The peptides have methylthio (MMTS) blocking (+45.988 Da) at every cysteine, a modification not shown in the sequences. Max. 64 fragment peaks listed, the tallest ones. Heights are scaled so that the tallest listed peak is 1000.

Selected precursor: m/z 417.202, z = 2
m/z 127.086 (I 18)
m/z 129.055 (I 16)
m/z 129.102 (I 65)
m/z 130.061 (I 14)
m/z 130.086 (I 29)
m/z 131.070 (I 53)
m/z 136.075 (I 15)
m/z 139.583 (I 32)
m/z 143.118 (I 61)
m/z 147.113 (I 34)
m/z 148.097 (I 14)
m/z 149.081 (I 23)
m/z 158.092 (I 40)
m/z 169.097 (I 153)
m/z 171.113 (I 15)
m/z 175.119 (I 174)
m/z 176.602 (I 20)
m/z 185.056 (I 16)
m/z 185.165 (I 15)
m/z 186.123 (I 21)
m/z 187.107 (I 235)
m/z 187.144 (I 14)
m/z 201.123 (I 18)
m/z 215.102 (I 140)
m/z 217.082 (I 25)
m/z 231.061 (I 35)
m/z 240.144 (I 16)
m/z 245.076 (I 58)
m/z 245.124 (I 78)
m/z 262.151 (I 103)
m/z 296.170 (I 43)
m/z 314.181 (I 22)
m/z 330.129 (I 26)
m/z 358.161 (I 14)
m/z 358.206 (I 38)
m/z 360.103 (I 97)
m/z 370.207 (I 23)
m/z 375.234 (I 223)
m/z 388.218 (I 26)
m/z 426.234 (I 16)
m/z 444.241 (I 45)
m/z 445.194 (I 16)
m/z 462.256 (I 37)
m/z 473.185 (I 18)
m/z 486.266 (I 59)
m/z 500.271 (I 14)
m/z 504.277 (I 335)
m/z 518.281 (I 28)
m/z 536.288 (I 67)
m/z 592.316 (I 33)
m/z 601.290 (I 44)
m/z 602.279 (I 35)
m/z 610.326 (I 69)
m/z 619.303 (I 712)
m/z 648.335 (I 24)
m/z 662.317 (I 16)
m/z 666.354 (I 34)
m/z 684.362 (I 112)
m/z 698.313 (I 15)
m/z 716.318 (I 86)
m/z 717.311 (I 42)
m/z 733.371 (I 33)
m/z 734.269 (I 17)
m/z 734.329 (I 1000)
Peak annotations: y1 at 175.119; y2 at 262.151; y3 at 375.234; y4 at 504.277; y5 at 619.303; y6 at 734.329; b2 at 215.102; b3 at 330.129; y1-NH3 at 158.092; y2-NH3 at 245.124; y3-NH3 at 358.206; y4-H2O at 486.266; y5-H2O at 601.290; y5-NH3 at 602.279; y6-H2O at 716.318; a2 at 187.107; internal LS at 201.123; internal DE-CO at 217.082; internal DD at 231.061; internal DE at 245.076; internal DEL at 358.161; internal DDE at 360.103; internal DELS at 445.194; internal DDEL at 473.185
Assignment: VDDELSR (99%)
Elemental formula: C33H56N10O15 | Matched intensity: 73% | Neutral mass: 832.389 Da | Stretches of unproven order: none

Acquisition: The material is from Marchantia polymorpha. Cleavage enzyme: trypsin. Data were collected with HCD fragmentation on Orbitrap Exploris 480.